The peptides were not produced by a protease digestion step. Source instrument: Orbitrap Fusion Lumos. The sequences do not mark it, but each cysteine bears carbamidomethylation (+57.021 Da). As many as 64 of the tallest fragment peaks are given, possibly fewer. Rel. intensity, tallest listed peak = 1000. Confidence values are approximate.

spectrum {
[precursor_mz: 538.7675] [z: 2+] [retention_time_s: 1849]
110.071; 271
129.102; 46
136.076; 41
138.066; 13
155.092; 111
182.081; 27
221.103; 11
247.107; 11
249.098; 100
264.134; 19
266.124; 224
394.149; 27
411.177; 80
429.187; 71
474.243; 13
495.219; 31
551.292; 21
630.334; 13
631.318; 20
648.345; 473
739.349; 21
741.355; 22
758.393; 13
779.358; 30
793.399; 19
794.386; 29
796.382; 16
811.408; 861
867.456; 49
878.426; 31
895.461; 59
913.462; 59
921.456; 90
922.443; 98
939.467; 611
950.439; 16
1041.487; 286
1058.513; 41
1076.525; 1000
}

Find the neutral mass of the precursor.
Result 1075.520 Da; calc: (m/z − 1.00728) × 2.

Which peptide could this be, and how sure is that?
HQYPGRGVY (99%)

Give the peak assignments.
182.081 y1, 551.292 y5, 648.345 y6, 811.408 y7, 939.467 y8, 266.124 b2, 429.187 b3, 796.382 b7, 631.318 y6-NH3, 794.386 y7-NH3, 922.443 y8-NH3, 249.098 b2-NH3, 411.177 b3-H2O, 779.358 b7-NH3, 878.426 b8-NH3, 1076.525 p, 474.243 int YPGR, 110.071 H immonium, 136.076 Y immonium

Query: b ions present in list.
b2, b3 and b7.

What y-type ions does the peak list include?
y1, y5, y6, y7 and y8.